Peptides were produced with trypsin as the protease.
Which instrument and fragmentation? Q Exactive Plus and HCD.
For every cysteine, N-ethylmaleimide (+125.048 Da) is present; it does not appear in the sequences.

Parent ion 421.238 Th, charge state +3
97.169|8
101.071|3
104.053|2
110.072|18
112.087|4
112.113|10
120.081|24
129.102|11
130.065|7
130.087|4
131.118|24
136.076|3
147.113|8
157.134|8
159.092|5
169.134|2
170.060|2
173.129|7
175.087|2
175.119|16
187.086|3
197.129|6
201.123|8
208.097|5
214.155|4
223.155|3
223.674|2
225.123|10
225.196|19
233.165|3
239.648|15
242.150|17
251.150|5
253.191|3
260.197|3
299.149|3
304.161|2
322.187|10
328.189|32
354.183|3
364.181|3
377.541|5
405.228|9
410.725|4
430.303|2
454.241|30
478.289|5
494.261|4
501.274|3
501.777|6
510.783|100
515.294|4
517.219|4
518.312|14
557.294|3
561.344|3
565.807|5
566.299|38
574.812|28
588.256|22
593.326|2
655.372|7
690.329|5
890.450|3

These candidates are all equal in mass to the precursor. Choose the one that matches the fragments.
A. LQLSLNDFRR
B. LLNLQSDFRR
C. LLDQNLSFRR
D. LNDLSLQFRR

A = LQLSLNDFRR. The matched b and y ions number 9 for A, 5 for B, 4 for C and 4 for D.

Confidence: high
Peaks accounted for:
175.119,y1
478.289,y3
239.648,y3 2+
354.183,y5 2+
410.725,y6 2+
454.241,y7 2+
510.783,y8 2+
574.812,y9 2+
242.150,b2
690.329,y5-NH3
890.450,y7-NH3
501.777,y8-H2O 2+
565.807,y9-H2O 2+
566.299,y9-NH3 2+
225.123,b2-NH3
214.155,a2
173.129,internal LS-CO
201.123,internal LS
101.071,Imm-Q
112.087,Imm-R-NH3
120.081,Imm-F